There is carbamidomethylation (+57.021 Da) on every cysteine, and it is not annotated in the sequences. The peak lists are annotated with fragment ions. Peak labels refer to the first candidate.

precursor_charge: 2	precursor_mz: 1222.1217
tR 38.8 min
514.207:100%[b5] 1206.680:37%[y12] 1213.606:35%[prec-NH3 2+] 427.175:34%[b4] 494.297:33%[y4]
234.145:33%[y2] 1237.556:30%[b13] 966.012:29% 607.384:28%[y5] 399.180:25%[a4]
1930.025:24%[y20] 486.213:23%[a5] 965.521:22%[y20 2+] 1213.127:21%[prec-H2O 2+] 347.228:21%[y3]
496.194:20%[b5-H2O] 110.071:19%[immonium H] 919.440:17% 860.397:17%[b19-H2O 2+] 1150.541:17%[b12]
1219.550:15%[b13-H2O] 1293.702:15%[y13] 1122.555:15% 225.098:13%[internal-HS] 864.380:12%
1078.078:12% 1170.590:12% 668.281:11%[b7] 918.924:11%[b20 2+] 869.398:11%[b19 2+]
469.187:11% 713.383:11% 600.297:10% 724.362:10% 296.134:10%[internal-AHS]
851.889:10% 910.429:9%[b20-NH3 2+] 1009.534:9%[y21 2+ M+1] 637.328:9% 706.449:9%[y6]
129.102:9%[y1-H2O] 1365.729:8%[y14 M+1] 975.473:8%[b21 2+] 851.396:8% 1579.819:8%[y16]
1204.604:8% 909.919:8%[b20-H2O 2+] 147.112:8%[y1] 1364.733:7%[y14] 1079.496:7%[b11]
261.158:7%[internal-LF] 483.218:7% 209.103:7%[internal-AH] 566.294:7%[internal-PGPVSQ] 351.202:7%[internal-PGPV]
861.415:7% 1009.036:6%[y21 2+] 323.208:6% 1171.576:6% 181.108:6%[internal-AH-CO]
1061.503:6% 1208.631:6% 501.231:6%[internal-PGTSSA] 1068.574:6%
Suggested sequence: SMAHSPGPVSQASPGTSSAVLFLSK [99%]
PTMs: none | Elemental formula: C106H171N29O35S | Theoretical neutral mass: 2442.2213 Da | Share of listed intensity explained: 78% | Bond coverage: 13 of 24 | Order not shown by the fragments: S1-H4, P6-G7, P8-V9, S10-Q11, P14-A19

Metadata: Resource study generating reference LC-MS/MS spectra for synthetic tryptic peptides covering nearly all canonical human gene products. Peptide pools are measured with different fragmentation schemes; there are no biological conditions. Sample conditions: run type: standard. Dissociation method: HCD. These are synthetic peptides, not a digest.